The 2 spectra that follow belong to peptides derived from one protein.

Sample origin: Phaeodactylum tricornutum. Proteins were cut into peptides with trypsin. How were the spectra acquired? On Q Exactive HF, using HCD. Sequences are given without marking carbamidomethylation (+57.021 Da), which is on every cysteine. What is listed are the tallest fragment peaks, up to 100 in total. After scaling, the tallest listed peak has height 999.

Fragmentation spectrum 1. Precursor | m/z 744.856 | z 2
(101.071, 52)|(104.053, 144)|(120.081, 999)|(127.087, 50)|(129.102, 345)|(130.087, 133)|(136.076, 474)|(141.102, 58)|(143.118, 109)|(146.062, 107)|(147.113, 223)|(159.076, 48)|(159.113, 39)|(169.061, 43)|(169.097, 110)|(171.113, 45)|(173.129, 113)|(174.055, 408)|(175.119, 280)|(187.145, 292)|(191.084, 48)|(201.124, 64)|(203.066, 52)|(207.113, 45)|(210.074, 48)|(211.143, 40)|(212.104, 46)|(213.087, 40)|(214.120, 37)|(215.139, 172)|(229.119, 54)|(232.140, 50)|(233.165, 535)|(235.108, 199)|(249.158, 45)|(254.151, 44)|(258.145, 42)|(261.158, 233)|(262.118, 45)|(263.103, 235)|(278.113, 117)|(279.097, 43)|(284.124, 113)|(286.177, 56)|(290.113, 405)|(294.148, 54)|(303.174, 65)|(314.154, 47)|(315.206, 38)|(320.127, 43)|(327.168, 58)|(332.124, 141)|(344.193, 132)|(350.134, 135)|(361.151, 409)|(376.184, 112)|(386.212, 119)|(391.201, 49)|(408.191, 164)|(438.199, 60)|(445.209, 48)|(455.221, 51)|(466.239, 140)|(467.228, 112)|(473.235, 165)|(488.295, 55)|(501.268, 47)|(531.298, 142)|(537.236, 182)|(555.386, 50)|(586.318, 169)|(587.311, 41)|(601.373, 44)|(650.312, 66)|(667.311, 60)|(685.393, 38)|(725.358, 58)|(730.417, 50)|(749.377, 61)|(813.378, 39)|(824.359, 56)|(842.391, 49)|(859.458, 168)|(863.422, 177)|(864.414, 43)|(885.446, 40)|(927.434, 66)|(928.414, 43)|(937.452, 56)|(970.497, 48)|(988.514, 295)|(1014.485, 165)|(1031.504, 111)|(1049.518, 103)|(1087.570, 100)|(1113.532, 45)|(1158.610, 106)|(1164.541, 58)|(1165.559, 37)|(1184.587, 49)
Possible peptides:
1) IFDSVNYIENM(ox)K: 0.99
Ions assigned: 147.113 is y1, 294.148 is y2, 408.191 is y3, 537.236 is y4, 650.312 is y5, 813.378 is y6, 927.434 is y7, 1113.532 is y9, 261.158 is b2, 376.184 is b3, 129.102 is y1-H2O, 130.087 is y1-NH3, 344.193 is y3-CH4SO, 473.235 is y4-CH4SO, 586.318 is y5-CH4SO, 863.422 is y7-CH4SO, 1049.518 is y9-CH4SO, 445.209 is b4-H2O, 233.165 is a2, 332.124 is internal FDS-H2O, 350.134 is internal FDS, 104.053 is immonium M, 120.081 is immonium F, 136.076 is immonium Y

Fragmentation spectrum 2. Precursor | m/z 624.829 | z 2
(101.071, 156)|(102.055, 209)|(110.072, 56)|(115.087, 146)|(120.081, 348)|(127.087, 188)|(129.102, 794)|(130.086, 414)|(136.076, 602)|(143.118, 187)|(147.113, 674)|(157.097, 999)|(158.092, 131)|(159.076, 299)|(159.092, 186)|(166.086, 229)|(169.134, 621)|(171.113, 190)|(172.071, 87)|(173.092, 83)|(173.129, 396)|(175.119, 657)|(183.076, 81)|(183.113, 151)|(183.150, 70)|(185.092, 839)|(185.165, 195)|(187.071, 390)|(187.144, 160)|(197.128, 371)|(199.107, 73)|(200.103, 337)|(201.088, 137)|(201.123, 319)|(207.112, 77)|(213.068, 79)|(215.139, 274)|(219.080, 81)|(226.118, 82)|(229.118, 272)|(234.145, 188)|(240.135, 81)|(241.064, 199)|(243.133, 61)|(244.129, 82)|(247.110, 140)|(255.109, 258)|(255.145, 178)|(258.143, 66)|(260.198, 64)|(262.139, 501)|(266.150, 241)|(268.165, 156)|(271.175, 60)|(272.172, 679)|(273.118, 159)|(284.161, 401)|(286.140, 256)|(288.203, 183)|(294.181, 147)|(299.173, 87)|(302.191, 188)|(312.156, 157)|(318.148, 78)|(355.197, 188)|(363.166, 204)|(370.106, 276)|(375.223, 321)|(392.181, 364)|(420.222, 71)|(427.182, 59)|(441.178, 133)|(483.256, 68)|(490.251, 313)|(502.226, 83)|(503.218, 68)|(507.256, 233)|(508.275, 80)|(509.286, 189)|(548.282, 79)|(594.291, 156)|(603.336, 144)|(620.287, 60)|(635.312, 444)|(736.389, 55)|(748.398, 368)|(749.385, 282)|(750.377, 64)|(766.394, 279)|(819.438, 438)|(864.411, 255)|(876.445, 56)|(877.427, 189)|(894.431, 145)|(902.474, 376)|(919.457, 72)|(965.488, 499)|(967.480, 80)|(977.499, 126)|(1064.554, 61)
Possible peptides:
1) SPVAQYLDIDK: 0.99
Ions assigned: 147.113 is y1, 262.139 is y2, 375.223 is y3, 490.251 is y4, 603.336 is y5, 766.394 is y6, 965.488 is y8, 1064.554 is y9, 185.092 is b2, 284.161 is b3, 355.197 is b4, 483.256 is b5, 129.102 is y1-H2O, 130.086 is y1-NH3, 244.129 is y2-H2O, 876.445 is y7-H2O, 877.427 is y7-NH3, 266.150 is b3-H2O, 157.097 is a2, 268.165 is internal PVA, 299.173 is internal VAQ, 363.166 is internal AQY, 392.181 is internal YLD, 101.071 is immonium Q, 136.076 is immonium Y

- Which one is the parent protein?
  pyruvate carboxylase (PYC1, B7GBG1).

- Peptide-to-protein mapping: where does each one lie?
  SPVAQYLDIDK (144-154), IFDSVNYIENMK (738-749).

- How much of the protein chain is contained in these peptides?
  They cover 23 of 1252 residues (2%).